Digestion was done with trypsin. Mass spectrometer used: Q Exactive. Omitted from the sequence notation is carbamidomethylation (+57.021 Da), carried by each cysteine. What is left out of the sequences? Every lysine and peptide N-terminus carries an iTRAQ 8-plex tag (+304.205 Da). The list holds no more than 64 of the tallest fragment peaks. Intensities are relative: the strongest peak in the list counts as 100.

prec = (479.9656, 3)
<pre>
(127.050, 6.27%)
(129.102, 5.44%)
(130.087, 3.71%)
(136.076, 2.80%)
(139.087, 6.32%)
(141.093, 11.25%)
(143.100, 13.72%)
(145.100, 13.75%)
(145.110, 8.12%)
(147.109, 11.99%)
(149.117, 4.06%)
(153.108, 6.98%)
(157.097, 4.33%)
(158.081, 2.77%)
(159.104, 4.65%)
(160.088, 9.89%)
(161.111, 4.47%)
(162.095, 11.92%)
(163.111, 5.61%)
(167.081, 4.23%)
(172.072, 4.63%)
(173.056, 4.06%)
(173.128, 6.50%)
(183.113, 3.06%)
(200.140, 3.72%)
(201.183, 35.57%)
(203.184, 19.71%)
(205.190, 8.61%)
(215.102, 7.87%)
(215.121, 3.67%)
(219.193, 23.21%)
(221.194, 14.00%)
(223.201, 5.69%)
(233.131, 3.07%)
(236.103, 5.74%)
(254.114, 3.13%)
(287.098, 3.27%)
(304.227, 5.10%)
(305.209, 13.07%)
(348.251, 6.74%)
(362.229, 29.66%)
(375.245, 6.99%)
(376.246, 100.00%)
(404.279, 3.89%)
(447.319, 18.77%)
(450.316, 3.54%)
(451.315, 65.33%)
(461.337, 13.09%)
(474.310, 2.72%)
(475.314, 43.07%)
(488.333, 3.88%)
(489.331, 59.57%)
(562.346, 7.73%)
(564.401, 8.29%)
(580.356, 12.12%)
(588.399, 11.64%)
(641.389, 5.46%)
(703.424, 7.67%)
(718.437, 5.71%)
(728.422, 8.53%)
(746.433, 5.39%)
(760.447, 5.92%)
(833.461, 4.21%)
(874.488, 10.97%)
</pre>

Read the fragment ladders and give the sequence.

In neutral form, the 3+ precursor at m/z 479.9656 has a mass of 1436.875 Da.

b series, reading in from the N-terminus, initial value a proton (1.007):
b1 376.246: +375.239 = A with the terminal +304.21
b2 489.331: +113.085 = L/I
b3 588.399: +99.068 = V
b4 703.424: +115.025 = D
b5 760.447: +57.023 = G
b6 874.488: +114.041 = N
The last b ion falls 545.38 short of MH+ minus water, which corresponds to possibly K(+304.21) + L/I (order not shown)

Reading, N- to C-terminus: ALVDGN[gap 545.38] (unresolved stretches are given as masses). Leu and Ile weigh the same, so both are written L.

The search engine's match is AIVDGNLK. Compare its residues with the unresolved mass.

LK[iTRAQ8plex] weighs 545.384, for the gap of 545.38.
Peptide mass: 1436.881 Da (calculated).

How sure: 0.99
Interpreted peaks: 451.315: y1, 564.401: y2, 376.246: b1, 489.331: b2, 588.399: b3, 703.424: b4, 760.447: b5, 874.488: b6, 718.437: y4-NH3, 833.461: y5-NH3, 348.251: a1, 461.337: a2, 287.098: int DGN, 305.209: cleaved tag